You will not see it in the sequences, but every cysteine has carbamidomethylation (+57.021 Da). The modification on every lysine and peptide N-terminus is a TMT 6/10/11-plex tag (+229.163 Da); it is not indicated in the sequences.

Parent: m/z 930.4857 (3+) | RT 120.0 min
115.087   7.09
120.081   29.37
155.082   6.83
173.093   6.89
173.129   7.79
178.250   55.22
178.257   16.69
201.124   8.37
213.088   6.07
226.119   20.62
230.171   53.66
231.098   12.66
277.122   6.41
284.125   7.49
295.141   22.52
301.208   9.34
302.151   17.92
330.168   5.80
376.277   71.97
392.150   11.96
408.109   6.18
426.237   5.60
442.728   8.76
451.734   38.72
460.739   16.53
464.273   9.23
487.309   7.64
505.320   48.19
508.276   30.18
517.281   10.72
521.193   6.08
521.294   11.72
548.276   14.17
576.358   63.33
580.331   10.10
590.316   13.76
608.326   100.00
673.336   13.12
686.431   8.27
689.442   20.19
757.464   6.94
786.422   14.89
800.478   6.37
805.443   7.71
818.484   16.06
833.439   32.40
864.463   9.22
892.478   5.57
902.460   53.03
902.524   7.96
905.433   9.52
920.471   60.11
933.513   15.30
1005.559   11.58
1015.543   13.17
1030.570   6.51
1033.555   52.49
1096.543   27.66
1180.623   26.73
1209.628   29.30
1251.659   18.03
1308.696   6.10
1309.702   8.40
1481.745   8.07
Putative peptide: AYGSPQSLFATEVLM(+31.99)DELAEK
Confidence: fairly high
Other candidates: none in contention
Molecular formula: C118[13C]8H199N25[15N]2O41S
Precursor error: +3.8 ppm
Share of listed intensity explained: 75%
Bond coverage: 18 of 20
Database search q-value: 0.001
Protein match: Aldehyde oxidase and xanthine dehydrogenase molybdopterin binding (Dhaf_3146, B8G1B6)
Location: 535-555
Organism: Desulfitobacterium hafniense
Precursor neutral mass: 2788.435 Da
Annotated peaks: 376.277 -> y1; 505.320 -> y2; 576.358 -> y3; 689.442 -> y4; 818.484 -> y5; 933.513 -> y6; 1096.543 -> y7; 1209.628 -> y8; 1308.696 -> y9; 301.208 -> b1; 464.273 -> b2; 521.294 -> b3; 608.326 -> b4; 833.439 -> b6; 920.471 -> b7; 1033.555 -> b8; 1180.623 -> b9; 1251.659 -> b10; 1481.745 -> b12; 487.309 -> y2-H2O; 800.478 -> y5-H2O; 590.316 -> b4-H2O; 902.460 -> b7-H2O; 1015.543 -> b8-H2O; 580.331 -> a4; 805.443 -> a6; 892.478 -> a7; 1005.559 -> a8; 155.082 -> AT-H2O internal; 173.093 -> AT internal; 173.129 -> SL-CO internal; 201.124 -> SL internal; 213.088 -> TE-H2O internal; 226.119 -> PQ internal; 231.098 -> TE internal; 277.122 -> LM(+31.99) internal; 330.168 -> TEV internal; 392.150 -> LM(+31.99)D internal; 408.109 -> M(+31.99)DE internal; 426.237 -> PQSL internal; 521.193 -> LM(+31.99)DE internal; 120.081 -> imm. F; 230.171 -> whole tag; 1309.702 -> y9 isotope

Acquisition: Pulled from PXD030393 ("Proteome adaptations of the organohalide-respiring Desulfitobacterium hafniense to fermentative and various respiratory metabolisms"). Species: Desulfitobacterium hafniense DCB-2. Recorded for this sample: strain: DCB-2; material: cells; extract: OFF-Gel peptide fraction; fraction: 01. Digest: trypsin. Acquired on Orbitrap Fusion Lumos with HCD.